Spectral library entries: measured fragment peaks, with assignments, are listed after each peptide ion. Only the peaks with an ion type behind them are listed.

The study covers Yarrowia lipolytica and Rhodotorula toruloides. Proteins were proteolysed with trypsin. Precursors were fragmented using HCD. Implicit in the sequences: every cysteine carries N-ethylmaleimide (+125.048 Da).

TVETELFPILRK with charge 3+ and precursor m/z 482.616
120.080	27	immonium F
129.101	3	y1-18
147.112	1	y1
173.127	95	a2
183.111	1	b2-18
183.148	3	int(PI-28)
201.122	23	b2
203.101	3	int(ET-28)
211.143	1	int(PI)
213.085	6	int(ET-18)
215.137	3	int(EL-28)
229.116	2	int(VE)
231.096	8	int(ET)
233.163	1	int(LF-28)
243.133	3	int(EL)
261.159	1	int(LF)
303.212	3	y2
312.155	1	b3-18
313.719	23	y5^2+
330.165	2	b3
342.128	11	int(ETE-18)
344.180	6	int(TEL)
360.139	12	int(ETE)
387.254	6	y6^2+
413.203	2	b4-18
416.296	7	y3
443.797	3	y7^2+
448.932	1	y11^3+
473.223	8	int(ETEL)
480.328	3	int(PILR)
491.251	1	int(TELF)
508.316	5	y8^2+
529.380	7	y4
542.243	5	b5-18
558.841	14	y9^2+
560.254	5	b5
609.406	3	y5-17
614.357	24	y10-18^2+
623.362	54	y10^2+
626.433	100	y5
655.328	6	b6-18
672.896	8	y11^2+
673.344	3	b6
773.500	28	y6
886.585	12	y7
1015.625	6	y8
1116.667	1	y9
Posterior probability: 0.99

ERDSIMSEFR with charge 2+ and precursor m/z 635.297
120.079	12	immonium F
158.092	11	y1-17
175.117	38	y1
269.122	13	b2-17
286.150	7	b2
322.186	100	y2
401.175	13	b3
538.262	18	y4
562.261	15	y9-17^2+
570.776	70	y9^2+
601.288	8	b5
626.292	96	parent-18^2+
626.785	27	parent-17^2+
669.300	33	y5
732.337	10	b6
782.389	16	y6
819.361	13	b7
869.416	32	y7
920.412	25	a8
930.389	9	b8-18
948.407	78	b8
984.446	29	y8
1095.473	13	b9
Posterior probability: 0.99